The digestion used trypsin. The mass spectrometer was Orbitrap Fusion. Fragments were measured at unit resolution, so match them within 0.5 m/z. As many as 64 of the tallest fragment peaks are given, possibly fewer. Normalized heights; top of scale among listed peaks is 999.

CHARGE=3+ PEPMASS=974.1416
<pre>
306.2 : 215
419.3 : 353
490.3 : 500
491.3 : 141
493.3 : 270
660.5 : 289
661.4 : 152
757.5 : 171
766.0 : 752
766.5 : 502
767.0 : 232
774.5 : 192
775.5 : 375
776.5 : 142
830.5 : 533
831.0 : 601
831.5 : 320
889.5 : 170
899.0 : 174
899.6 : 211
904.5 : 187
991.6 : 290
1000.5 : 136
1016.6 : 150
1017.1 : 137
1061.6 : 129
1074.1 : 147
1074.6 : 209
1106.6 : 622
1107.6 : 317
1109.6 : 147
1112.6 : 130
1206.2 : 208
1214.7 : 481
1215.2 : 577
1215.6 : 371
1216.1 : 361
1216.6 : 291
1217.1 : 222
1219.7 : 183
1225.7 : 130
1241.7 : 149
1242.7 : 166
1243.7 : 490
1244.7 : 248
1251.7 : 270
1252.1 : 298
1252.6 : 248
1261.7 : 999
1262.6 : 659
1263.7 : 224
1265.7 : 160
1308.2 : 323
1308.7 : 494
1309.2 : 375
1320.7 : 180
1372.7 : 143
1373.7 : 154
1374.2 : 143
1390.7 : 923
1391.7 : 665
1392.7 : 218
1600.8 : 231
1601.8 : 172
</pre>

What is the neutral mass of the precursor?
2919.403 Da. Working: subtract the proton mass 1.00728 from the m/z, then multiply by 3.

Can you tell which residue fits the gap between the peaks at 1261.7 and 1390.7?
That is a gap of 129.0, so it matches glutamate (E) (residue mass 129.0).

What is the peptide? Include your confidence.
DLYTPLADGDTVEPITLDSEDGLAIMR
ID confidence: 0.99

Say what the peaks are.
y2 at 306.2 | y3 at 419.3 | y4 at 490.3 | y6 at 660.5 | y7 at 775.5 | y8 at 904.5 | y9 at 991.6 | y10 at 1106.6 | y11 at 1219.7 | y12 at 1320.7 | y14++ at 766.0 | y15++ at 830.5 | y19++ at 1016.6 | y21++ at 1109.6 | y23++ at 1214.7 | b4 at 493.3 | b7 at 774.5 | b8 at 889.5 | b10 at 1061.6 | b12 at 1261.7 | b13 at 1390.7 | b15 at 1600.8 | b24++ at 1251.7 | b25++ at 1308.2 | b26++ at 1373.7 | b12-H2O at 1243.7 | b13-H2O at 1372.7 | b17-H2O++ at 899.0 | b24-H2O++ at 1242.7 | y4 M+1 at 491.3 | y6 M+1 at 661.4 | y7 M+1 at 776.5 | y10 M+1 at 1107.6 | b12-H2O M+1 at 1244.7 | b12 M+1 at 1262.6 | b13 M+1 at 1391.7 | b15 M+1 at 1601.8

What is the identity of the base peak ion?
That's b12 at m/z 1261.7, in other words the first 12 residues (DLYTPLADGDTV), charge 1+.

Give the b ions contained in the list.
b4, b7, b8, b10, b12, b13, b15, b24, b25 and b26.

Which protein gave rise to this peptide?
Threonine--tRNA ligase (thrS, B7GR13, Bifidobacterium longum), residues 44 to 70.